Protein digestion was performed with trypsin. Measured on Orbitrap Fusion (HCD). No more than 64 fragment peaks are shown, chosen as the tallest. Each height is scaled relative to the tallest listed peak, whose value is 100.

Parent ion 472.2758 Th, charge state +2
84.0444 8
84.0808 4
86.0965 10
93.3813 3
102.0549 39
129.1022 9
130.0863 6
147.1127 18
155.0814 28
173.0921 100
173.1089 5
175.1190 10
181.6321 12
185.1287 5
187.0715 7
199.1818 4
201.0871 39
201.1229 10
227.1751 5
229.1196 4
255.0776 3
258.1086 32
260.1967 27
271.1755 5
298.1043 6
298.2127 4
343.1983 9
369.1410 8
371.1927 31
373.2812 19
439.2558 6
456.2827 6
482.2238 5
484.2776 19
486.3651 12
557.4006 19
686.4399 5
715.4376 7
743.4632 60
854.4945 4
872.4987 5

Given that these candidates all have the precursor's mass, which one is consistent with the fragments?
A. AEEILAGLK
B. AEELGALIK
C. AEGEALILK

Answer: C
Ion matches (b and y): 5 for A, 6 for B and 9 for C.

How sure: 0.99
Peak identities: y1 147.1127, y2 260.1967, y3 373.2812, y4 486.3651, y5 557.4006, y6 686.4399, y7 743.4632, b2 201.0871, b3 258.1086, y1-H2O 129.1022, y1-NH3 130.0863, y8-H2O 854.4945, b4-H2O 369.1410, a2 173.0921, AL internal 185.1287, EG internal 187.0715, LI-CO internal 199.1818, LI internal 227.1751, ALI internal 298.2127, GEAL internal 371.1927, immonium E-H2O 84.0444, immonium K-NH3 84.0808, immonium L/I 86.0965, immonium E 102.0549